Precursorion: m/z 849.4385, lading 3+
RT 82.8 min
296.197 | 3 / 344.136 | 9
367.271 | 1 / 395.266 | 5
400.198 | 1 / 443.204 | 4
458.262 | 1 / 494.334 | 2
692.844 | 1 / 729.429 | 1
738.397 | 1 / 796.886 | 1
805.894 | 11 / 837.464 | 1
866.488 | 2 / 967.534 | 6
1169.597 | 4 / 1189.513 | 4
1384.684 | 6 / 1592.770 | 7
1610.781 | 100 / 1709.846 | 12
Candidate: [Carbamyl]-YHVPVVVVPEGSASDTHEQAILR
Confidence: 40%
Also possible: nothing close
Neutral mass: 2545.294 Da
Fragment ions: 296.197 -> internal-VPV | 344.136 -> b2 | 395.266 -> internal-VPVV | 443.204 -> b3 | 494.334 -> internal-PVVVV | 692.844 -> y13^2 | 729.429 -> y6 | 738.397 -> b6 | 796.886 -> y15-H2O^2 | 805.894 -> y15^2 | 837.464 -> b7 | 866.488 -> y7 | 967.534 -> y8 | 1169.597 -> y10 | 1384.684 -> y13 | 1592.770 -> y15-H2O | 1610.781 -> y15 | 1709.846 -> y16

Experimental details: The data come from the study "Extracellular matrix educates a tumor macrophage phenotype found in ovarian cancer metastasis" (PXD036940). Biological source: Homo sapiens. Recorded for this sample: clinical group: ovarian cancer metastasis; extract: ECM enrichment, urea solubilization, trypsin digest. Digestion: trypsin. For these measurements the instrument was Q Exactive.